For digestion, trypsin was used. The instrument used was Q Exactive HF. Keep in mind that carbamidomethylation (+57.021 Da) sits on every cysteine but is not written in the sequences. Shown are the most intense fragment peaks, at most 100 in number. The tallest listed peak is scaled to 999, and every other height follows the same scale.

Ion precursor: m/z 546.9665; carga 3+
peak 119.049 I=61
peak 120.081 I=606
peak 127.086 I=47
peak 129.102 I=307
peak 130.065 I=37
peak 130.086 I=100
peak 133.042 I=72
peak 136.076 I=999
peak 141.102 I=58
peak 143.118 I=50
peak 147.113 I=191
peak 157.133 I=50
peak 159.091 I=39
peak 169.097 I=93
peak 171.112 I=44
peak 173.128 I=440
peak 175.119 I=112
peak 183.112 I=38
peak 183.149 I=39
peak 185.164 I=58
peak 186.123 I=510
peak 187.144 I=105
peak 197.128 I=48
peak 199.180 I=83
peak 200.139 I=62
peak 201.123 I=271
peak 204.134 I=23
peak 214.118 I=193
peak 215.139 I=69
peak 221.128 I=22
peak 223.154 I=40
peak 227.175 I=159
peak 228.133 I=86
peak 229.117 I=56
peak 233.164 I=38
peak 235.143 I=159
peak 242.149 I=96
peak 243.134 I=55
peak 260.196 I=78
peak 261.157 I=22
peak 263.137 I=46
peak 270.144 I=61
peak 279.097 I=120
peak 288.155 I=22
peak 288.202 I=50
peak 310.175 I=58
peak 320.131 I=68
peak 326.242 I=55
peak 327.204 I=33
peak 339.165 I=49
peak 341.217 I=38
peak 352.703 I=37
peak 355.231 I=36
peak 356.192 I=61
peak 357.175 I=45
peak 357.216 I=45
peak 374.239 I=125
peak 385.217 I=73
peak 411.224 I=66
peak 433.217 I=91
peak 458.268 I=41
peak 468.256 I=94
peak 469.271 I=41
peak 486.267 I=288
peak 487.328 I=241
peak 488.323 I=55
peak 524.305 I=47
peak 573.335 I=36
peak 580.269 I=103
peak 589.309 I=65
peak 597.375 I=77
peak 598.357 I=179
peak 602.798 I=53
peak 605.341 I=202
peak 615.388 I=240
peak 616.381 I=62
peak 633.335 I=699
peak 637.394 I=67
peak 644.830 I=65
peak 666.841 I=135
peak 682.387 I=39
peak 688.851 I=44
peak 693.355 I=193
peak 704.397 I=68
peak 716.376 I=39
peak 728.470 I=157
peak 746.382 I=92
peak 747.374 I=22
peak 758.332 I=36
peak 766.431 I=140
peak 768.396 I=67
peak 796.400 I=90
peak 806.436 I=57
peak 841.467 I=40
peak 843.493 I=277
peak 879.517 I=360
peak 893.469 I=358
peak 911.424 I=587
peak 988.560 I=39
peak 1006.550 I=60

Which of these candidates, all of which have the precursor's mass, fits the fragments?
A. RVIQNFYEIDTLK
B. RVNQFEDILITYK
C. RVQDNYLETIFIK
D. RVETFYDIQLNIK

Answer: D
The number of matched b and y ions is 2 for A, 5 for B, 3 for C and 13 for D.

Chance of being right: 99%
Labelled peaks: 120.08 [b2-NH3 2+], 129.10 [y1-H2O], 130.09 [y1-NH3], 136.08 [Y immonium], 147.11 [y1], 200.14 [internal-LN-CO], 201.12 [internal-VE-CO], 228.13 [internal-LN], 229.12 [internal-VE], 242.15 [internal-IQ], 260.20 [y2], 279.10 [internal-YD], 341.22 [internal-LNI], 355.23 [internal-IQL], 356.19 [internal-QLN], 357.18 [internal-DIQ], 357.22 [y3-NH3], 374.24 [y3], 385.22 [b3], 468.26 [b4-H2O], 486.27 [b4], 487.33 [y4], 598.36 [y5-NH3], 605.34 [a5], 615.39 [y5], 633.34 [b5], 728.47 [y6], 796.40 [b6], 843.49 [y7], 911.42 [b7], 988.56 [y8-H2O], 1006.55 [y8]
Another precursor seems to contribute: NVIEILTYK, charge 2, m/z 546.82; its peaks: 214.12 [b2], 310.18 [y2], 327.20 [b3], 411.22 [y3], 524.31 [y4], 637.39 [y5], 766.43 [y6], 879.52 [y7]